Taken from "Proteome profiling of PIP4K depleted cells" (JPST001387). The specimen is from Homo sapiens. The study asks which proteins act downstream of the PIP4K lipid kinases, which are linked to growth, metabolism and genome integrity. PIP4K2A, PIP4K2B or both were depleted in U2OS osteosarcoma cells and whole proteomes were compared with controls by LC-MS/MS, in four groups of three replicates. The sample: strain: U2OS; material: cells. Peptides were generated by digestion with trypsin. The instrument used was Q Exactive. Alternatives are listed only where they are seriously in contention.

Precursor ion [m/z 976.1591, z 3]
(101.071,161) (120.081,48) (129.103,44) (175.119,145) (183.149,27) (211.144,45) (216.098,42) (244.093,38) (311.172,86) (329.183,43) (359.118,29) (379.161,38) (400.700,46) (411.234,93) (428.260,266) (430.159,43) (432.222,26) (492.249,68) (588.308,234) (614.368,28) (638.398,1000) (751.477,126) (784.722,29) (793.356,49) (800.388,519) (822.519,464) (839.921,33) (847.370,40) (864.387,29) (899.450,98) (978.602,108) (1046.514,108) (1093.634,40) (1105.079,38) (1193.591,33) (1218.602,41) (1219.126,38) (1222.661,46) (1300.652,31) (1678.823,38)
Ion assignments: imm. Q (101.071), imm. F (120.081), y1 (175.119), int. IP-28 (183.149), int. IP (211.144), int. DQ-28 (216.098), int. DQ (244.093), int. DQD (359.118), y4-17 (411.234), y4 (428.260), int. FGNL (432.222), y6 (638.398), y7 (751.477), b7 (793.356), y8 (822.519), b8-17 (847.370), b8 (864.387), y10 (978.602), y11 (1093.634), y12 (1222.661)
Interpretation: MTEFGNLALIDQDAGQEDGVAIPLPGVR, probability 90%
Molecular formula: C127H204N34O43S
Monoisotopic mass: 2925.4542 Da
Precursor mass error: +0.4 ppm
Matched intensity: 63%
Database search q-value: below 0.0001
Protein match: Periodic tryptophan protein 2 homolog (PWP2, Q15269)
Residues: 663-690
Residues whose order the peaks leave open: M1-L7, L9-Q16, G19-V20, P23-L24, P25-V27